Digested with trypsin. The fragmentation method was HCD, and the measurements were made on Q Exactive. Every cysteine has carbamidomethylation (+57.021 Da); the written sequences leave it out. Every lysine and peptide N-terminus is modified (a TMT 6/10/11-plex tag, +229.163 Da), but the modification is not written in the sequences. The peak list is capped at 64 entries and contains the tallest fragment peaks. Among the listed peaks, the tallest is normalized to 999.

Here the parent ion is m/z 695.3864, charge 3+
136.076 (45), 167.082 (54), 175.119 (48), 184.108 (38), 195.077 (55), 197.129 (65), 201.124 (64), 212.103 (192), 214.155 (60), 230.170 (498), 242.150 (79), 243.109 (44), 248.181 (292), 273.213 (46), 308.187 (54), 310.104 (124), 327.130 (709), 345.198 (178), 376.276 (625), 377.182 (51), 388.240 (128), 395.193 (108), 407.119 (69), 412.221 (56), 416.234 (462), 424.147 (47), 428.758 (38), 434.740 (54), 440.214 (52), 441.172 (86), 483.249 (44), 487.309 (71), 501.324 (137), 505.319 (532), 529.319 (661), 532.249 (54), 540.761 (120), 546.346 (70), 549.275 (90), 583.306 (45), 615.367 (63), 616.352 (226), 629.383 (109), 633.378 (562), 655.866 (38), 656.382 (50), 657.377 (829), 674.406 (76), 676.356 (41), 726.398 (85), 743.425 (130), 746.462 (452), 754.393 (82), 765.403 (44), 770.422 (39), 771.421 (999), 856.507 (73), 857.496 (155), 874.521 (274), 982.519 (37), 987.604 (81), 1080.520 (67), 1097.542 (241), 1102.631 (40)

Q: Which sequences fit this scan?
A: DAIQNPNDIQLQEK
Chance of being right: 0.99

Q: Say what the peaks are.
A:
| m/z | ion |
|---|---|
| 376.276 | y1 |
| 505.319 | y2 |
| 633.378 | y3 |
| 746.462 | y4 |
| 874.521 | y5 |
| 987.604 | y6 |
| 1102.631 | y7 |
| 345.198 | b1 |
| 416.234 | b2 |
| 529.319 | b3 |
| 657.377 | b4 |
| 771.421 | b5 |
| 982.519 | b7 |
| 1097.542 | b8 |
| 487.309 | y2-H2O |
| 615.367 | y3-H2O |
| 616.352 | y3-NH3 |
| 308.187 | y3-H2O²⁺ |
| 856.507 | y5-H2O |
| 857.496 | y5-NH3 |
| 428.758 | y5-H2O²⁺ |
| 754.393 | b5-NH3 |
| 1080.520 | b8-NH3 |
| 388.240 | a2 |
| 501.324 | a3 |
| 629.383 | a4 |
| 743.425 | a5 |
| 184.108 | int. NP-CO |
| 212.103 | int. NP |
| 214.155 | int. IQ-CO |
| 242.150 | int. IQ |
| 243.109 | int. QN |
| 327.130 | int. PND |
| 440.214 | int. PNDI |
| 441.172 | int. NPND |
| 230.170 | tag ion |

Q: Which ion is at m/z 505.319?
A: The annotation at m/z 505.319 is y2, which stands for the last 2 residues (EK), charge 1+.

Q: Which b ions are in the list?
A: b1, b2, b3, b4, b5, b7 and b8.

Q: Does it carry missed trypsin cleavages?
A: There are none.

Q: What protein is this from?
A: CYFIP-related Rac1 interactor A (CYRIA, Q9H0Q0), residues 64 to 77.